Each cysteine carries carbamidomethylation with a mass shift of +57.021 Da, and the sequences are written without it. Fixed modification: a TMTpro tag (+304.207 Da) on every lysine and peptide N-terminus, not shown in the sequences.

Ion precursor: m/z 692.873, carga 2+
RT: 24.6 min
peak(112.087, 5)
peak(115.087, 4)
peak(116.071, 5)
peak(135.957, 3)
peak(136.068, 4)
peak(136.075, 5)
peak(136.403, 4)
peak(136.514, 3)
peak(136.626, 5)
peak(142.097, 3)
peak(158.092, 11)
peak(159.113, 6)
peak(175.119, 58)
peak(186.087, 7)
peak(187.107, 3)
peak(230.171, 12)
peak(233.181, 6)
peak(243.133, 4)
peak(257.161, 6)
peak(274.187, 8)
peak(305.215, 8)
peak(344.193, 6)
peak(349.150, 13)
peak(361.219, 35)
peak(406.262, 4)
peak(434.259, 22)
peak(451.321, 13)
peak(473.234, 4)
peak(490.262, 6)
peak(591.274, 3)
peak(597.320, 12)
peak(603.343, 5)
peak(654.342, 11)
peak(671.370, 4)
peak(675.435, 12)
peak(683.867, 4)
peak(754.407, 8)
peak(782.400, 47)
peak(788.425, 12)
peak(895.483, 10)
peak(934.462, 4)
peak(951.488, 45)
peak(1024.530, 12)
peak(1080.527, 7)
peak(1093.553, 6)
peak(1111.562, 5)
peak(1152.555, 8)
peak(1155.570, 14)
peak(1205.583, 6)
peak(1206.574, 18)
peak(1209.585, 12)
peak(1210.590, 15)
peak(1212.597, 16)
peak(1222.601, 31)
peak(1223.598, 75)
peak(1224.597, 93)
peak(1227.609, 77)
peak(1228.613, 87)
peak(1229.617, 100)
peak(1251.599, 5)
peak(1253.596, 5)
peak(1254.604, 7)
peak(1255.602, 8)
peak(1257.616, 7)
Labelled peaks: imm R-NH3 = 112.087; imm Y = 136.075; y1-NH3 = 158.092; y1 = 175.119; y2-NH3 = 257.161; y2 = 274.187; cleaved tag = 305.215; y3-NH3 = 344.193; int(YGQ) = 349.150; y3 = 361.219; a1 = 406.262; b1 = 434.259; y4-NH3 = 473.234; y4 = 490.262; b2 = 597.320; y5 = 603.343; b3 = 654.342; precursor-H2O++ = 683.867; a4 = 754.407; b4 = 782.400; y7 = 788.425; b5 = 895.483; y8-NH3 = 934.462; y8 = 951.488; b6 = 1024.530; b7-H2O = 1093.553; b7 = 1111.562
Leading candidate: EYGQIESVR (prob. 99%)
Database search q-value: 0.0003
Protein: RNA-binding protein 34 (RBM34, P42696)
Protein's organism: Homo sapiens

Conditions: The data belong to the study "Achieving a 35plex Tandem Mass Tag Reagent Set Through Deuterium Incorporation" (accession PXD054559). The analysed material came from Homo sapiens. The sample: material: cells. The digest was prepared with trypsin. The experiment used HCD for fragmentation.